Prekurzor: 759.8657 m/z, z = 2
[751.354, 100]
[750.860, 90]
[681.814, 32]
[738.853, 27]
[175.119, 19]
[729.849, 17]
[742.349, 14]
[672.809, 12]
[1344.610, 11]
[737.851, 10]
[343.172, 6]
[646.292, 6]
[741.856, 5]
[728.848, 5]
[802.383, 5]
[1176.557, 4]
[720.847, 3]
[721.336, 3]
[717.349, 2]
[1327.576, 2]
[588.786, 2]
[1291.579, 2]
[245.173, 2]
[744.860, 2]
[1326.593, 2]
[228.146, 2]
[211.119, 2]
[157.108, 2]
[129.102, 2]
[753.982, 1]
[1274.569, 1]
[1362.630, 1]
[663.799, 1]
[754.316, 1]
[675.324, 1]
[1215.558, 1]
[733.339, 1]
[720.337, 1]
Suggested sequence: ARDMSRPTHYER
Estimated confidence: strong, 90%
Close rivals: nothing close
Formula: C62H99N23O20S | Monoisotopic mass: 1517.7157 Da | Matched intensity: 68% | Bonds covered: 5 of 11 | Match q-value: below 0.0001 | Source protein: beta-galactosidase (Amuc_0824, B2UQC2) | Residues: 543-554 | Organism: Akkermansia muciniphila
Peak annotations: y1 (175.119), y6 (802.383), y9 (1176.557), y9++ (588.786), y10 (1291.579), y10++ (646.292), b2 (228.146), b3 (343.172), b6 (717.349), b10 (1215.558), b11 (1344.610), b11++ (672.809), y1-H2O (157.108), y10-NH3 (1274.569), b2-NH3 (211.119), b11-H2O (1326.593), b11-NH3 (1327.576), b11-H2O++ (663.799), precursor-H2O++ (750.860), precursor-NH3++ (751.354)

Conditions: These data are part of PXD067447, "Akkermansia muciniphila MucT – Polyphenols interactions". The sample was sourced from Akkermansia muciniphila ATCC BAA-835. Recorded for this sample: strain: MucT (ATCC BAA-835); material: cells; medium: basal medium; treatment: vehicle control; time: 12 h. The digest was prepared with trypsin. Acquisition: HCD on Orbitrap Exploris 480.